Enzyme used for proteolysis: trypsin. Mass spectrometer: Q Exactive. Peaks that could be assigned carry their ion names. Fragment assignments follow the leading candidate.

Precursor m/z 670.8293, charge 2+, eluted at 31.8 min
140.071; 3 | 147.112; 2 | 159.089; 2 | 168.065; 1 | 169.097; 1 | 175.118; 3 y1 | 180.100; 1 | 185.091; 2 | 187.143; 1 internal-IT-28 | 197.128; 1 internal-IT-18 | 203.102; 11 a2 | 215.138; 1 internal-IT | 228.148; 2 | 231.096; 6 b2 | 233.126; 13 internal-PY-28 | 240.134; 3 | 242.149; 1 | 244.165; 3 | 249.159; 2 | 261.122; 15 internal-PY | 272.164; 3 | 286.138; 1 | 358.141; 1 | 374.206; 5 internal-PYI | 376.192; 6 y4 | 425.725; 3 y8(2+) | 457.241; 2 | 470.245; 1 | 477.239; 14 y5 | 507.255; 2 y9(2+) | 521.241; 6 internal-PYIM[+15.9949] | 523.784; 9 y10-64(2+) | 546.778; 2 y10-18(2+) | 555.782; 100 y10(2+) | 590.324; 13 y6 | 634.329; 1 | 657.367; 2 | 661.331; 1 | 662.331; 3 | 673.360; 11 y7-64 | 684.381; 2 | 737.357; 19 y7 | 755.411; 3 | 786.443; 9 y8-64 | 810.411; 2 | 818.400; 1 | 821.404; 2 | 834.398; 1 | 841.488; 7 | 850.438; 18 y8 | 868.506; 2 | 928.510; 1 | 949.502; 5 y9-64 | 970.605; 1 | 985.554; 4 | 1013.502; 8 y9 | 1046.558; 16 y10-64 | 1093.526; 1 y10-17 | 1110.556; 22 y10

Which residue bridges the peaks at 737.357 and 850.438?
The observed gap, 113.081, agrees with the residue mass of leucine or isoleucine (L/I), 113.084.

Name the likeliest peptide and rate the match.
* TEPYIM[+15.9949]ITGSGR (prob. 99%)